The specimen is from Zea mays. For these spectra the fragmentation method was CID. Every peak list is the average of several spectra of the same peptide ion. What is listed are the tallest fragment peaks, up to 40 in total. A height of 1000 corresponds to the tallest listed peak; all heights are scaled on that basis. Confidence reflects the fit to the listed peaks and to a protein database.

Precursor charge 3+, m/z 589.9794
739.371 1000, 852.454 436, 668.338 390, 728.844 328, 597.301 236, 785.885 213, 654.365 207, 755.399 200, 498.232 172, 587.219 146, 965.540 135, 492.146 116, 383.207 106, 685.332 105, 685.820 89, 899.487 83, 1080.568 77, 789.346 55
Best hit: VVLSSDSDLIAAVDHAR (99%)
Elemental formula: C75H126N22O27
Theoretical neutral mass: 1766.9163 Da
Share of listed intensity explained: 73%
Residues the ladder does not order: V1-L3, S5-S7, H15-R17
Fragment matches: [(383.207, "y3"), (498.232, "y4"), (597.301, "y5"), (668.338, "y6"), (685.332, "y13++"), (728.844, "y14++"), (739.371, "y7"), (852.454, "y8"), (965.540, "y9"), (1080.568, "y10")]